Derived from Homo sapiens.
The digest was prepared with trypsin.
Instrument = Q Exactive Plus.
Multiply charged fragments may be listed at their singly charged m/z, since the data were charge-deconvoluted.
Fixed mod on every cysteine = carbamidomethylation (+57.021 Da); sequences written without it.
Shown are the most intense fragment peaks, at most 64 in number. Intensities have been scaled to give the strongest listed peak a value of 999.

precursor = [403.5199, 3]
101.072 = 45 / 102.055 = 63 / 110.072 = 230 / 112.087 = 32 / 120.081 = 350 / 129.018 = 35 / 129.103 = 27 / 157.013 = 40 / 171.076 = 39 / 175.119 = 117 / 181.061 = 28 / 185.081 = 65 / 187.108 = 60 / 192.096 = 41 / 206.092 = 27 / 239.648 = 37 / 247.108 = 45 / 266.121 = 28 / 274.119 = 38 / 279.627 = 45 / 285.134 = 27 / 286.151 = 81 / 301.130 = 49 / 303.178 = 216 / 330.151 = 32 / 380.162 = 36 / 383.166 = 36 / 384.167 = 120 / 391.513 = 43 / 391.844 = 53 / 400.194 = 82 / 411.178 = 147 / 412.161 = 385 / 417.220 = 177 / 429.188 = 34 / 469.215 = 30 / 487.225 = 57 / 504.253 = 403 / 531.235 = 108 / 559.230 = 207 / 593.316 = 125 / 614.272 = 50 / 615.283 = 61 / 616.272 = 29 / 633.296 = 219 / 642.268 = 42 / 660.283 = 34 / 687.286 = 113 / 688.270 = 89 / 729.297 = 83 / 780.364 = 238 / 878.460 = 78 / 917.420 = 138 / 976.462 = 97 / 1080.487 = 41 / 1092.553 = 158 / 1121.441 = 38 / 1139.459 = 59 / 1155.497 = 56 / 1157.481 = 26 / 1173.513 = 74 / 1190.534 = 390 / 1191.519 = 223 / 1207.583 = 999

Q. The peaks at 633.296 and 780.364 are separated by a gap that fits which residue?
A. The gap equals 147.068 and corresponds to phenylalanine (F), which has a residue mass of 147.068.

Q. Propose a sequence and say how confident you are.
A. QYHFESNQR
Match probability: 0.99

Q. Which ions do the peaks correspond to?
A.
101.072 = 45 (a1) / 102.055 = 63 (immonium E) / 110.072 = 230 (immonium H) / 112.087 = 32 (immonium R-NH3) / 120.081 = 350 (immonium F) / 129.018 = 35 (?) / 129.103 = 27 (?) / 157.013 = 40 (?) / 171.076 = 39 (?) / 175.119 = 117 (y1) / 181.061 = 28 (?) / 185.081 = 65 (?) / 187.108 = 60 (?) / 192.096 = 41 (?) / 206.092 = 27 (b3-H2O 2+) / 239.648 = 37 (?) / 247.108 = 45 (?) / 266.121 = 28 (?) / 274.119 = 38 (b2-H2O) / 279.627 = 45 (b4-H2O 2+) / 285.134 = 27 (internal HF) / 286.151 = 81 (y2-NH3) / 301.130 = 49 (internal YH) / 303.178 = 216 (y2) / 330.151 = 32 (?) / 380.162 = 36 (?) / 383.166 = 36 (?) / 384.167 = 120 (?) / 391.513 = 43 (?) / 391.844 = 53 (?) / 400.194 = 82 (y3-NH3) / 411.178 = 147 (b3-H2O) / 412.161 = 385 (b3-NH3) / 417.220 = 177 (y3) / 429.188 = 34 (b3) / 469.215 = 30 (?) / 487.225 = 57 (y4-NH3) / 504.253 = 403 (y4) / 531.235 = 108 (?) / 559.230 = 207 (b4-NH3) / 593.316 = 125 (?) / 614.272 = 50 (?) / 615.283 = 61 (y5-H2O) / 616.272 = 29 (y5-NH3) / 633.296 = 219 (y5) / 642.268 = 42 (?) / 660.283 = 34 (?) / 687.286 = 113 (b5-H2O) / 688.270 = 89 (b5-NH3) / 729.297 = 83 (?) / 780.364 = 238 (y6) / 878.460 = 78 (?) / 917.420 = 138 (y7) / 976.462 = 97 (?) / 1080.487 = 41 (y8) / 1092.553 = 158 (?) / 1121.441 = 38 (?) / 1139.459 = 59 (?) / 1155.497 = 56 (?) / 1157.481 = 26 (?) / 1173.513 = 74 (?) / 1190.534 = 390 (?) / 1191.519 = 223 (?) / 1207.583 = 999 (?)